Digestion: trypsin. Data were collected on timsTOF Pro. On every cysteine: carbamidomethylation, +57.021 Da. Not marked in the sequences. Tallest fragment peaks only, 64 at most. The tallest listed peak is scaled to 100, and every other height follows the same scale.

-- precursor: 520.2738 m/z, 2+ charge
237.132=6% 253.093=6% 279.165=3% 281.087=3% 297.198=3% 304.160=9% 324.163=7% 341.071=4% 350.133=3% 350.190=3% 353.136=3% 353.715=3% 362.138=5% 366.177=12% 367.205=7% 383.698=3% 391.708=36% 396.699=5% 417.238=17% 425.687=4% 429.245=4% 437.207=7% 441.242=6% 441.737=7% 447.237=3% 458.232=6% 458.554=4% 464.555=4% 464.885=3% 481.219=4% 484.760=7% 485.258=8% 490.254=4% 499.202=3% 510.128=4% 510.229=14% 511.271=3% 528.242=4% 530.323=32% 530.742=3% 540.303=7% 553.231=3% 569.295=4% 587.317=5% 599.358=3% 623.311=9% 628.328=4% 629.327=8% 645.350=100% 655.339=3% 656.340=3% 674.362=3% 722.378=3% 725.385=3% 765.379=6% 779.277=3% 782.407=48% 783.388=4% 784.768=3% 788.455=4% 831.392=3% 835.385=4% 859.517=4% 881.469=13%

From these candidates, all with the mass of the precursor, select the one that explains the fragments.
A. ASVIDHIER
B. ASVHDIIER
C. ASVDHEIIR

Result: B, ASVHDIIER.

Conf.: 0.99
Fragment annotation: 304.160 y2; 417.238 y3; 530.323 y4; 645.350 y5; 782.407 y6; 391.708 y6^2; 881.469 y7; 441.242 y7^2; 484.760 y8^2; 510.229 b5; 623.311 b6; 628.328 y5-NH3; 765.379 y6-NH3; 511.271 precursor-H2O^2; 237.132 internal-VH; 253.093 internal-HD; 324.163 internal-SVH; 485.258 y8^2 isotope